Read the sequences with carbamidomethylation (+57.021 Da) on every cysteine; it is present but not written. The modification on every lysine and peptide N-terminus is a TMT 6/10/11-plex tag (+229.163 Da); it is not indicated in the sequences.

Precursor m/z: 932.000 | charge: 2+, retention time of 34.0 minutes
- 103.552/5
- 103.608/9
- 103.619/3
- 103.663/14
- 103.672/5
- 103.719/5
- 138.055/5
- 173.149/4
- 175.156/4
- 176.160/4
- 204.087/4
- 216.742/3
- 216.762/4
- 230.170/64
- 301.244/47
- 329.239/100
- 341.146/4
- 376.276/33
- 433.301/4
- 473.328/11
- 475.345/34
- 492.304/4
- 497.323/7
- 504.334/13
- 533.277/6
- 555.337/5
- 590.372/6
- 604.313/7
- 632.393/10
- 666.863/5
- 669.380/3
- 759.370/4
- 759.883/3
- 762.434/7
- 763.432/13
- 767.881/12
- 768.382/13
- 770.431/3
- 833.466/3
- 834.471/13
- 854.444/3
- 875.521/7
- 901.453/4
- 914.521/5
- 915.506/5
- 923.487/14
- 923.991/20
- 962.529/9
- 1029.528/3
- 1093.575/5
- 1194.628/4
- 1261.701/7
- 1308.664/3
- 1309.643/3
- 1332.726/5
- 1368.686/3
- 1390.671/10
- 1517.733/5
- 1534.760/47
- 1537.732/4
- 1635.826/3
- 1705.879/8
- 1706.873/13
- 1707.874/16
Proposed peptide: VPENTMQAMQQK
Estimated probability: 99%
Modified residues: only the fixed ones | Molecular formula: C73[13C]8H137N19[15N]2O24S2 | Stretches of unproven order: P2-E3
Peak identities: {"tag ion": 230.17, "a1": 301.24, "b1": 329.24, "internal PEN": 341.15, "y1": 376.28, "y2": 504.33, "b3": 555.34, "y3": 632.39, "b4": 669.38, "y11-NH3++": 759.37, "y4": 763.43, "y11++": 767.88, "y11++ isotope": 768.38, "b5": 770.43, "y5": 834.47, "b6": 901.45, "p-NH3++": 923.49, "p-NH3++ isotope": 923.99, "y6": 962.53, "b7": 1029.53, "y7": 1093.58, "y8": 1194.63, "y9": 1308.66, "y11-NH3": 1517.73, "y11": 1534.76}

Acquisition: Biological source: Rattus norvegicus. Experimental condition: material: adenohypophysis; multiplexed conditions: negative control and GnRH (gonadorelin) treated. Protein cleavage by trypsin. Instrument: Q Exactive HF (fragmentation by HCD).